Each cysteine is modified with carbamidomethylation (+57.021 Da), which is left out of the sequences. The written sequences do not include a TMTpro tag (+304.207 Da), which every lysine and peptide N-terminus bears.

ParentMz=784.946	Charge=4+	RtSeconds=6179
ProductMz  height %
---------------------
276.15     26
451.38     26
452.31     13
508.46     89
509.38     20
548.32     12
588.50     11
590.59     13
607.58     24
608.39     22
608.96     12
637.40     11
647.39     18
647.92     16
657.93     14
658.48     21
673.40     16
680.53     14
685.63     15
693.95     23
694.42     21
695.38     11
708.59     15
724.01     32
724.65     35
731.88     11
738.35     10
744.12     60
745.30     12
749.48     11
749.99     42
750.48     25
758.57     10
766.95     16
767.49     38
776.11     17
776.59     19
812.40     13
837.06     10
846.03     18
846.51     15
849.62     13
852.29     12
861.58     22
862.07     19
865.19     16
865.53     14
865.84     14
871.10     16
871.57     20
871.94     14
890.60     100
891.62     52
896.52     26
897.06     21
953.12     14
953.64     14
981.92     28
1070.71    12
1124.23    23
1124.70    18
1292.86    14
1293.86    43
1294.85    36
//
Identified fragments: 451.38: y1 +K; 508.46: y2 +G; 607.58: y3 +V; 708.59: y4 +T; 846.03: y15^2; 896.52: y16^2 +T; 953.12: y17^2 +I; 981.92: y18^2 +G; 1124.23: y21^2 +PTS; 680.53: b3 +FLD; 890.60: b5 +PL; 724.01: b11^2; 509.38: y2 iso1; 891.62: b5 iso1
Candidate: FLDPLPTSGITPGATVLTASGQTVGK, 90%
Theoretical neutral mass: 3135.7677 Da
Explained intensity: 34%
Bonds covered: 10 of 25
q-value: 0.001
Protein: Iron-sulfur cluster assembly factor IBA57, mitochondrial (IBA57, Q5T440)
Precursor neutral mass: 3135.755 Da
Residues whose order the peaks leave open: F1-D3, P4-L5, P6-S8, P12-Q22

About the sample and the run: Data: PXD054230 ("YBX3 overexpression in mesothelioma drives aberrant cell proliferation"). Source organism: Homo sapiens. The sample: material: cultured cells; extract: OOPS interface (RNA-bound proteins); mixed conditions: mesothelioma patient-derived cell lines 7T, 8T, 13T and healthy primary control cells. The protease used was trypsin. Spectra were recorded on Orbitrap Fusion Lumos using CID fragmentation. MS2 resolution: low (0.5 m/z tolerance).